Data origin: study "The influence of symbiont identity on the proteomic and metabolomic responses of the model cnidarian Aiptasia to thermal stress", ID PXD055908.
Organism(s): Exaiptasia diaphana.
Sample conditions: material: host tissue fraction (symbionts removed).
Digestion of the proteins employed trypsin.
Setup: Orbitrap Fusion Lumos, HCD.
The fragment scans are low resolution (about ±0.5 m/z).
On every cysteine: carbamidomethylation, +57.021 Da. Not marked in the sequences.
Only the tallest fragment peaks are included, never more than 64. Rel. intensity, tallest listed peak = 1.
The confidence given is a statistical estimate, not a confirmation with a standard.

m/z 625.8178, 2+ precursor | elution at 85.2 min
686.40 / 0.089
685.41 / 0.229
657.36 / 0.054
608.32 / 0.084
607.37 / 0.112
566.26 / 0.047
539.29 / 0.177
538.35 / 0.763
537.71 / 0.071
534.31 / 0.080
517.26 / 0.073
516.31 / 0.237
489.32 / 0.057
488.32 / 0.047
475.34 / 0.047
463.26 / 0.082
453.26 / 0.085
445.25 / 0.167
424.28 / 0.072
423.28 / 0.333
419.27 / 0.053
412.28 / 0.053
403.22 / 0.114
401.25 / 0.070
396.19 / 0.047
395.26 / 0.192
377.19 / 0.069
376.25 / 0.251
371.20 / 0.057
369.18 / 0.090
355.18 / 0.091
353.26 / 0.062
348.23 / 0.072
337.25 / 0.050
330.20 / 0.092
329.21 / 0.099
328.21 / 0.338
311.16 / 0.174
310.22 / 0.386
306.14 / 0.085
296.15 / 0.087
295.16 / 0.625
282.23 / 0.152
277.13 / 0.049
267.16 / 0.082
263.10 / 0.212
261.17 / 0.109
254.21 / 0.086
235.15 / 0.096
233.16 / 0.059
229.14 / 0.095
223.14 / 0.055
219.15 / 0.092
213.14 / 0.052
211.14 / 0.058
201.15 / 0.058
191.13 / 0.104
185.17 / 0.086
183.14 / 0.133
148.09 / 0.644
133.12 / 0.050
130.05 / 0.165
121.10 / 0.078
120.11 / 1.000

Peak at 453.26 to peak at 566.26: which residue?
The observed gap, 113.00, agrees with the residue mass of leucine or isoleucine (L/I), 113.08.

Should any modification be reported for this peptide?
Yes. Modification entry: cyclisation to pyroglutamate on the N-terminus.

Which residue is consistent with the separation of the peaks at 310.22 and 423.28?
Difference 113.06, in line with leucine or isoleucine (L/I) (residue mass 113.08).

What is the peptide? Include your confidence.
{"[Gln->pyro-Glu]-QVVIDFLSAFE": "very strong"}

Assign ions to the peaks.
y1 (148.09); y2 (295.16); y4 (453.26); y5 (566.26); b2 (211.14); b3 (310.22); b4 (423.28); b5 (538.35); b6 (685.41); y1-H2O (130.05); y2-H2O (277.13); y3-H2O (348.23); a2 (183.14); a3 (282.23); a4 (395.26); a6 (657.36); imm F (120.11); b4 M+1 (424.28); b5 M+1 (539.29); b6 M+1 (686.40)

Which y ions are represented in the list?
y1, y2, y4 and y5.